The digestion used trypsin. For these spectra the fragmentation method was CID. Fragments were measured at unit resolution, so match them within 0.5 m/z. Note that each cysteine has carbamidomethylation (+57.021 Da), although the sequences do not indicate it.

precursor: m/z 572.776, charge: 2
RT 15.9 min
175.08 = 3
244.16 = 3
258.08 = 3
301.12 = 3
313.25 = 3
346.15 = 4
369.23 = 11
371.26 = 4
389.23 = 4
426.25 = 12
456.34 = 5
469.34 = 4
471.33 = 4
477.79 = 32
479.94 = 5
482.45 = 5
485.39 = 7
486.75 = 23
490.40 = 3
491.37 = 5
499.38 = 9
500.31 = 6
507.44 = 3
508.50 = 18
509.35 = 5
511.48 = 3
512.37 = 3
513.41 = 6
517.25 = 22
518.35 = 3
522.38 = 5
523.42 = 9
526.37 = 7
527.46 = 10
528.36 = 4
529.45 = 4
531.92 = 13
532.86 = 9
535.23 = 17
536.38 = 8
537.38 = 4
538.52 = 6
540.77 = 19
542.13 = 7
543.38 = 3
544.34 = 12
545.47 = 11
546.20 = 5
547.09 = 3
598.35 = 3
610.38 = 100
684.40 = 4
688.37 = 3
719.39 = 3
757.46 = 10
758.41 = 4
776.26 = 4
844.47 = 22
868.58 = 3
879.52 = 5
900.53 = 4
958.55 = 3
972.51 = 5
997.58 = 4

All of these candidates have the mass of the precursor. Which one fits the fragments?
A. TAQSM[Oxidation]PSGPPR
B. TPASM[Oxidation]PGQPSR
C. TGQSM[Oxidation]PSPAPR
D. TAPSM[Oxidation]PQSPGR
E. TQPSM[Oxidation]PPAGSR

TAQSM[Oxidation]PSGPPR, listed as A.

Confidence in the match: confident
Fragment matches: {"y6": 610.38, "y9-18^2": 477.79, "y9^2": 486.75, "b5-18": 517.25, "y8": 844.47, "b5": 535.23, "y4": 426.25, "y3": 369.23, "y7": 757.46, "y10^2": 522.38, "y9": 972.51, "b4-17": 371.26, "b7": 719.39, "b3": 301.12, "y1": 175.08}